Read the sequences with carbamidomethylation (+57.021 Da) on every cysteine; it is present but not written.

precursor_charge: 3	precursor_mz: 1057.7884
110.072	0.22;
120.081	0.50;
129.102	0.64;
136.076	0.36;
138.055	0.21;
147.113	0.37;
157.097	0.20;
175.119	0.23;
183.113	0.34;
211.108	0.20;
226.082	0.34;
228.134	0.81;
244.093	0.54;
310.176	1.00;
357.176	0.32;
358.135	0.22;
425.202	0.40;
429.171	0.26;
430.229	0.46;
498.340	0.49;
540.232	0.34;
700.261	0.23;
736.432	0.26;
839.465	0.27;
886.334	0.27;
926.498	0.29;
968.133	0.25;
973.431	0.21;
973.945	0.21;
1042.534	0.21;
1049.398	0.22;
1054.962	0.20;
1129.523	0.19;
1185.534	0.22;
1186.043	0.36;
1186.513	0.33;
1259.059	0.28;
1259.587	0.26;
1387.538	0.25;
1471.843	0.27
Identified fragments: H immonium 110.072, F immonium 120.081, y1-H2O 129.102, Y immonium 136.076, y1 147.113, b2-NH3 211.108, NE-H2O internal 226.082, b2 228.134, NE internal 244.093, y2 310.176, b3 357.176, NEN internal 358.135, y3 425.202, NENA internal 429.171, y4 540.232, y5 700.261, y6 886.334, y15++ 973.431, y7 1049.398, y16++ 1054.962, y10 1387.538
Best candidate: INENADGSFDYGLFQINSHYWCN[+0.9840]DYK [fairly confident]
Modified residues: deamidation on N23 | Theoretical neutral mass: 3170.3352 Da | Cleavages seen: 12 of 25 | Protein match: Lysozyme-like protein 6 (LYZL6, O75951) | Protein positions: 62-87 | Observed mass: 3170.343 Da

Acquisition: Sample origin: Homo sapiens. Experimental condition: material: ejaculated spermatozoa. For digestion, trypsin was used. The technique used to fragment the peptides was HCD.